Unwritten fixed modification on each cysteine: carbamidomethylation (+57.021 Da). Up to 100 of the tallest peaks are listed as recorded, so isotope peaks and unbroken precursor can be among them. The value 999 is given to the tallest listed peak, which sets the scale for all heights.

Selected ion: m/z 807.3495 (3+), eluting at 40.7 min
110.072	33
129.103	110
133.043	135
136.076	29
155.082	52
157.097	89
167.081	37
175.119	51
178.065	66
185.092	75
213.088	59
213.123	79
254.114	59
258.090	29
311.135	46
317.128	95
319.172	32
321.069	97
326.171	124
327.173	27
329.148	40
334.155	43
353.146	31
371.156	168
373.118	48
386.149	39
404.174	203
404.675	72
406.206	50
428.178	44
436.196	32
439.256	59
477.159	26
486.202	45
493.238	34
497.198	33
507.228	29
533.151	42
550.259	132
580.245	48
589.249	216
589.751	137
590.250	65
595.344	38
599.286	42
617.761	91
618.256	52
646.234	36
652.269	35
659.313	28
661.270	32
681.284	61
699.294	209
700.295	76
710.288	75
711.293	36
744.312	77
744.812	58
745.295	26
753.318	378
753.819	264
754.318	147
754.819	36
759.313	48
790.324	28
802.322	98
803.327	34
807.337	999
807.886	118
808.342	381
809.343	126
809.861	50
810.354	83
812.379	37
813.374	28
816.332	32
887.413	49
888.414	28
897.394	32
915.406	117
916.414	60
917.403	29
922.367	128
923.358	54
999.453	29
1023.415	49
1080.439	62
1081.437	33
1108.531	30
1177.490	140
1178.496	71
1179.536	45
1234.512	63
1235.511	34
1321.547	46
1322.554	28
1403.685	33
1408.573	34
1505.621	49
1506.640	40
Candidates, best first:
1. GVCCPDLLPSSGPGTDPCGSSSGR: very high
Elemental formula: C95H154N30O38S3; Calculated monoisotopic mass: 2419.0202 Da; Mass error: +2.7 ppm; Backbone bonds with an ion: 19 of 23; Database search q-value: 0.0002; Protein: 5,6-dihydroxyindole-2-carboxylic acid oxidase (Tyrp1, P07147); Measured neutral mass: 2419.027 Da
Ions assigned: 753.318: y_16 2+, 753.819: y_16 2+ iso1, 589.249: y_12 2+, 404.174: y_8 2+, 371.156: internal PGTD, 754.318: y_16 2+ iso2, 1177.490: y_12, 589.751: y_12 2+ iso1, 133.043: immonium C(cam), 550.259: y_6, 922.367: y_9, 326.171: internal PDL, 915.406: b_8, 129.103: a_2, 802.322: b_7, 321.069: internal CC, 317.128: b_3, 617.761: y_13 2+, 157.097: b_2, 744.312: y_16-H2O 2+, 185.092: internal PS, 710.288: y_7, 404.675: y_8 2+ iso1, 1178.496: y_12 iso1, 590.250: y_12 2+ iso2, 1234.512: y_13, 1080.439: y_11, 916.414: b_8 iso1, 439.256: internal PDLL, 213.088: internal PD, 744.812: y_16-H2O 2+ iso1, 155.082: internal GP, 175.119: y_1, 809.861: y_17 2+, 406.206: y_4, 1023.415: y_10, 887.413: a_8, 1505.621: y_16, 373.118: internal CPD, 580.245: y_12-H2O 2+, 1321.547: y_14, 486.202: internal CPDL, 533.151: internal CCPD, 329.148: internal PSSG, 167.081: internal PS-H2O, 711.293: y_7 iso1, 754.819: y_16 2+ iso3, 652.269: y_14-H2O 2+, 1235.511: y_13 iso1, 1408.573: y_15, 493.238: y_5, 803.327: b_7 iso1, 1081.437: y_11 iso1, 661.270: y_14 2+, 897.394: b_8-H2O, 319.172: y_3, 258.090: internal CP, 888.414: a_8 iso1, 1322.554: y_14 iso1, 327.173: internal PDL iso1, 477.159: b_4

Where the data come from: Organisms in this study: Homo sapiens and Mus musculus. Protease for the digest: trypsin. The peptide ions were fragmented by HCD.